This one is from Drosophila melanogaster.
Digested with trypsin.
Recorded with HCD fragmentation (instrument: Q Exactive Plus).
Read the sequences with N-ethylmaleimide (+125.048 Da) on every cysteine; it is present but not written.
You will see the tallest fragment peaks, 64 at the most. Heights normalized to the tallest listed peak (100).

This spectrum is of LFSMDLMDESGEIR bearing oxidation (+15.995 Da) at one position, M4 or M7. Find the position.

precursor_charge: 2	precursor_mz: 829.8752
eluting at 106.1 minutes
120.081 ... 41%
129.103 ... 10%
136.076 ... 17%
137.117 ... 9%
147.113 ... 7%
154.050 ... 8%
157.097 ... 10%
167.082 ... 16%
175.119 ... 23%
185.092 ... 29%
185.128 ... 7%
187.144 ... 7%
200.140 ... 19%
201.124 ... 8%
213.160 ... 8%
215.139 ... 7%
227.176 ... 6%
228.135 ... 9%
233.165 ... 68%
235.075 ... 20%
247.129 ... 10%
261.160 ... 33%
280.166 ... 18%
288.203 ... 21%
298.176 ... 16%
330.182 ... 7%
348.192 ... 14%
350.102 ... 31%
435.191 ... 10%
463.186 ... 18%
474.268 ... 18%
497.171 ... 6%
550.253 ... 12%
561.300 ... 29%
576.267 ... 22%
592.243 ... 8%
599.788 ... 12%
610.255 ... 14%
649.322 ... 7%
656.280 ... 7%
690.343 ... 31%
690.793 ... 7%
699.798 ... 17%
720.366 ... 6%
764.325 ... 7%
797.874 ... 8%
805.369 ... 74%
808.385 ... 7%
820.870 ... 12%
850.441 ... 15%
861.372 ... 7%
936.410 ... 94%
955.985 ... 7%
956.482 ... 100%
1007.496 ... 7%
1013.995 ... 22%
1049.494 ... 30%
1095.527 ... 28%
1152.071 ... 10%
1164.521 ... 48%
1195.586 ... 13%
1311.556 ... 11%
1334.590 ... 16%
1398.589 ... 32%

The modified site is M4, giving LFSM[Oxidation]DLMDESGEIR. The site that agrees with y8+ at 936.410, y9+ at 1049.494 and y10+ at 1164.521 is M4 and not M7.

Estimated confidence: 0.99
Peak identities: {"Imm-F": 120.08, "y1+": 175.12, "a2+": 233.17, "internal-SM[Oxidation]": 235.08, "b2+": 261.16, "y2+": 288.20, "b3-H2O+": 330.18, "b3+": 348.19, "internal-SM[Oxidation]D": 350.10, "internal-SM[Oxidation]DL": 463.19, "y4+": 474.27, "internal-FSM[Oxidation]D": 497.17, "y5+": 561.30, "b5-H2O+": 592.24, "b5+": 610.26, "y11++": 656.28, "y6+": 690.34, "y12-H2O++": 690.79, "y12++": 699.80, "y13-H2O++": 764.33, "prec-CH4SO++": 797.87, "y7+": 805.37, "prec-H2O++": 820.87, "y8+": 936.41, "y9+": 1049.49, "y10+": 1164.52, "y11+": 1311.56, "y12-CH4SO+": 1334.59, "y12+": 1398.59}